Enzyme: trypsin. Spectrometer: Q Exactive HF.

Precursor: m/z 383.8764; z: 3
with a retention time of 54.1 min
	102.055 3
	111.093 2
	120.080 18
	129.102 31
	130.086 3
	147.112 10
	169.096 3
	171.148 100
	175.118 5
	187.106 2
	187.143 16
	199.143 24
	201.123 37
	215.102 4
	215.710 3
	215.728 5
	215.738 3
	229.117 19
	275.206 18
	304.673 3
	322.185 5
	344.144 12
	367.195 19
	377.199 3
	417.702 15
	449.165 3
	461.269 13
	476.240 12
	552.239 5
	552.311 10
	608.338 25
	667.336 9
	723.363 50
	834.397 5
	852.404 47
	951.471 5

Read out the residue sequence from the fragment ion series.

Neutral precursor mass: 1148.607 Da, from m/z 383.8764 at charge 3+.

The y-ion series, read from the C-terminus, with a start of 19.018 (water plus a proton):
y1 147.112: +128.094 = K
y2 275.206: +128.094 = K
y? 461.269: +186.063 = possibly W, or A + D, or E + G (order not shown)
y? 608.338: +147.069 = F
y? 723.363: +115.025 = D
y? 852.404: +129.041 = E
y? 951.471: +99.067 = V
Last y -> MH+ (whole peptide): 198.14 = a mass that would fit V + V

So far the sequence reads {198.14}VEDF{186.063}KK, with masses in place of the unread parts.

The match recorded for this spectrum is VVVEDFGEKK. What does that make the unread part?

198.14 Da is VV, whose residues add up to 198.137.
186.063 Da is GE, whose residues add up to 186.064.
Calculated mass 1148.608 Da; observed 1148.607 Da.

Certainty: 99%
Peak assignments:
147.112: y1
275.206: y2
461.269: y4
608.338: y5
304.673: y5²⁺
723.363: y6
852.404: y7
951.471: y8
476.240: y8²⁺
199.143: b2
129.102: y1-H2O
130.086: y1-NH3
834.397: y7-H2O
417.702: y7-H2O²⁺
171.148: a2
201.123: int. VE-CO
229.117: int. VE
344.144: int. VED
449.165: int. EDFG
102.055: immonium E
120.080: immonium F